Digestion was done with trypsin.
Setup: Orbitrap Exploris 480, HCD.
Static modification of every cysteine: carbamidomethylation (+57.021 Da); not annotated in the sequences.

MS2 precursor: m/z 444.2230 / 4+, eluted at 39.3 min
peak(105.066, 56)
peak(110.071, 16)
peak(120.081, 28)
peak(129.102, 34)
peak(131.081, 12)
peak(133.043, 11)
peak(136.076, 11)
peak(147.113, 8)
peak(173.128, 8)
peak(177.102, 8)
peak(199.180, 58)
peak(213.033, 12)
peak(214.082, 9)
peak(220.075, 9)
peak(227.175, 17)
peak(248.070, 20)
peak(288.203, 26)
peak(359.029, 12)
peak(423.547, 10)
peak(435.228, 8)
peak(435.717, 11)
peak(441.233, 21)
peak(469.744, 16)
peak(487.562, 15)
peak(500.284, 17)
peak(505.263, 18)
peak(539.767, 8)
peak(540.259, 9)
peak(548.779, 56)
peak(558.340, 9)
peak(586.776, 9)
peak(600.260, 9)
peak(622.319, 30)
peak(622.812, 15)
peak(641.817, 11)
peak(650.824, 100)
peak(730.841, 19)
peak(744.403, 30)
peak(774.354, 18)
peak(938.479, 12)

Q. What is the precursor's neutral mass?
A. With 1.00728 as the proton mass, (m/z − 1.00728) × 4 = 1772.863 Da.

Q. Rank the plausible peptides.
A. ILSCGFSAGHGESRPAK [99%]

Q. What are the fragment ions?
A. 147.113 -> y_1, 558.340 -> y_5, 744.403 -> y_7, 441.233 -> y_8²⁺, 938.479 -> y_9, 469.744 -> y_9²⁺, 505.263 -> y_10²⁺, 548.779 -> y_11²⁺, 622.319 -> y_12²⁺, 650.824 -> y_13²⁺, 730.841 -> y_14²⁺, 487.562 -> y_14³⁺, 774.354 -> y_15²⁺, 227.175 -> b_2, 129.102 -> y_1-H2O, 641.817 -> y_13-H2O²⁺, 199.180 -> a_2, 220.075 -> int. SC-CO, 248.070 -> int. SC, 110.071 -> imm H, 120.081 -> imm F, 133.043 -> imm C(cam)

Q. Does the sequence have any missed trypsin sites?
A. Count: 0.

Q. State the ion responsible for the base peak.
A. Ion: y_13²⁺. m/z: 650.824. Corresponds to the last 13 residues (GFSAGHGESRPAK), charge 2+.

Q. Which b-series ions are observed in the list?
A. b2.

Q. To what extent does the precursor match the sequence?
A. The calculated m/z comes out at 444.2230, for an error of +0.1 ppm.